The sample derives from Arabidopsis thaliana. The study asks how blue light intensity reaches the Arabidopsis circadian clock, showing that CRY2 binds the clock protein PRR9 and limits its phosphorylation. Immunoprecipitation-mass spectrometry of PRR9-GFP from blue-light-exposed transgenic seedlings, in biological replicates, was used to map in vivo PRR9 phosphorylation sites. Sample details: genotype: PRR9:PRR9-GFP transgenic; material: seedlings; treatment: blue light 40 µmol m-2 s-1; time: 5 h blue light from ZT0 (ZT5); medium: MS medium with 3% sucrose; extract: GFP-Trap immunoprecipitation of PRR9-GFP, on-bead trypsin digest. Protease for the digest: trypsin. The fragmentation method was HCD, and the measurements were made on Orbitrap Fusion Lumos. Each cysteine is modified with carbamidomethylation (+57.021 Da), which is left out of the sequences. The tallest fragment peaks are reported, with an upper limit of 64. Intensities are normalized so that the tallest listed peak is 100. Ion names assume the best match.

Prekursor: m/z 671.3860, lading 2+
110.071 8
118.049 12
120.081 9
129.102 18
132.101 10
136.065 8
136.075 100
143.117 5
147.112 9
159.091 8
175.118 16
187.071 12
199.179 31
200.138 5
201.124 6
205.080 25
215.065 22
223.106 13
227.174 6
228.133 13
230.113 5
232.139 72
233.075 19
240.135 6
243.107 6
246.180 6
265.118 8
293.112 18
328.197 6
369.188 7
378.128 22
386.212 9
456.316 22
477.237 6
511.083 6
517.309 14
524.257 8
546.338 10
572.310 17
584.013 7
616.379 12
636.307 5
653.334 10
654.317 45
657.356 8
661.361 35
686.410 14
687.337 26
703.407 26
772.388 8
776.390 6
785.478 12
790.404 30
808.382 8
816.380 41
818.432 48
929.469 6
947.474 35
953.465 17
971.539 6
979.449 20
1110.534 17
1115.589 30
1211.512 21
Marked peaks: {"y1-H2O": 129.102, "y1": 147.112, "a2": 199.179, "b2": 227.174, "y2": 246.180, "y4": 456.316, "y6": 686.410, "y7": 785.478, "y9": 971.539, "y11": 1115.589}
Candidate sequences:
1) LLGSGEVTEPIVK (confidence 0.90)
PTMs: none
Formula: C60H104N14O20
Precursor mass error: +1.7 ppm
Explained intensity: 14%
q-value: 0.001
Stretches of unproven order: G3-S4, G5-E6, T8-E9, P10-I11